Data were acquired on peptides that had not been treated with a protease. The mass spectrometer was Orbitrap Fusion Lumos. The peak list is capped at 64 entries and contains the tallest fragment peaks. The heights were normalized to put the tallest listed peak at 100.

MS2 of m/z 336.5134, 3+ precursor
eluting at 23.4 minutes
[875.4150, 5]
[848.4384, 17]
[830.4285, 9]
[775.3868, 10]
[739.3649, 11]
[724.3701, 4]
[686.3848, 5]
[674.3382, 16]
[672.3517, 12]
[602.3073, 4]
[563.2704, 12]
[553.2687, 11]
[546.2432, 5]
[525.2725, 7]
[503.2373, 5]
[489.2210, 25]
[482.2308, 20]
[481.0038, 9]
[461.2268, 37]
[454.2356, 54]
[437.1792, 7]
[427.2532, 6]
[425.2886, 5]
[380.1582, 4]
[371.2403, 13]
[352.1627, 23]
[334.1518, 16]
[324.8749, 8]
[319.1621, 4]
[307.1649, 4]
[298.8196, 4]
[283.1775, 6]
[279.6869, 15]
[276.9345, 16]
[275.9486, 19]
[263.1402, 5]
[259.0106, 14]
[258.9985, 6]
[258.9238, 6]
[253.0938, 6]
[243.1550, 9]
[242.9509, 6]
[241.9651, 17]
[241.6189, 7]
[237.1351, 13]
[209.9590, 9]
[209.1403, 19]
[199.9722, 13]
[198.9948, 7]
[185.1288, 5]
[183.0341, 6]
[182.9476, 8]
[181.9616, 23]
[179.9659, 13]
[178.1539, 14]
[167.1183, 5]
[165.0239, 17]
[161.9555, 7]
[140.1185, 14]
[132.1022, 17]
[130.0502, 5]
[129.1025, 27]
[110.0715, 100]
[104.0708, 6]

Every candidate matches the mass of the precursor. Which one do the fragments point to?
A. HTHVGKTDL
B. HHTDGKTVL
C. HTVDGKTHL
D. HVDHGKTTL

The peptide is HVDHGKTTL (D).

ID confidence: 99%
Fragment ions:
110.0715,imm H
132.1022,y1
209.1403,a2
237.1351,b2
334.1518,b3-H2O
352.1627,b3
461.2268,a4
489.2210,b4
546.2432,b5
674.3382,b6
775.3868,b7